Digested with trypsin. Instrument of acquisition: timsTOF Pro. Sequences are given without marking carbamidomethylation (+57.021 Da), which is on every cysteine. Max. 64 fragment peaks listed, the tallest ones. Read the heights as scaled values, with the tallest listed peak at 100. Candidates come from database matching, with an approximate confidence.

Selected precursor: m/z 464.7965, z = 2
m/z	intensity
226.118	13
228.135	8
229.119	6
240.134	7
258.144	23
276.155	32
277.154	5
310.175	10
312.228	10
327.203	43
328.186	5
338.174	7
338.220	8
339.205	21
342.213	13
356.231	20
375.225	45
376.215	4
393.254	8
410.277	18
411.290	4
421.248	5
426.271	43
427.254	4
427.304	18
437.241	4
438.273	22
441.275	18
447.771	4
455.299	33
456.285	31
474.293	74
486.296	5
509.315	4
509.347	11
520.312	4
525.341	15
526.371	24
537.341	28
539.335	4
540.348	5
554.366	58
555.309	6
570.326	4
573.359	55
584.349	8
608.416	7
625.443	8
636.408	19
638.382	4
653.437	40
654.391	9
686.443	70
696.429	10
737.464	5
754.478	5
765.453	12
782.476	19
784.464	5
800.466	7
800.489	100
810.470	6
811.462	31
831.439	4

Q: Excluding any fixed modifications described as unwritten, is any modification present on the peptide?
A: None to report.

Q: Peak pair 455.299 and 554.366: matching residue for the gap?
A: The match is valine (V): gap 99.067, residue mass 99.068.

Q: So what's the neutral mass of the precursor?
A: With 1.00728 as the proton mass, (m/z − 1.00728) × 2 = 927.578 Da.

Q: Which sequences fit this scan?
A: KNLVVVEK
Probability correct: 99%

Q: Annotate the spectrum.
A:
* 226.12 = b2-NH3
* 228.14 = internal NL
* 229.12 = internal VE
* 258.14 = y2-H2O
* 276.16 = y2
* 310.18 = internal VVE-H2O
* 312.23 = internal LVV
* 327.20 = internal NLV
* 328.19 = internal VVE
* 338.22 = b3-H2O
* 339.21 = b3-NH3
* 356.23 = b3
* 375.23 = y3
* 426.27 = internal NLVV
* 427.25 = internal VVVE
* 427.30 = a4
* 438.27 = b4-NH3
* 455.30 = b4
* 456.29 = parent-NH3^2
* 474.29 = y4
* 526.37 = a5
* 537.34 = b5-NH3
* 554.37 = b5
* 573.36 = y5
* 625.44 = a6
* 636.41 = b6-NH3
* 653.44 = b6
* 686.44 = y6
* 754.48 = a7
* 765.45 = b7-NH3
* 782.48 = b7
* 800.49 = y7

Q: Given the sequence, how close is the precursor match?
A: The expected m/z is 464.7949, making the error +3.4 ppm.

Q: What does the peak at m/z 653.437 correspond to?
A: Peak m/z 653.437 -> b6: the first 6 residues (KNLVVV), charge 1+.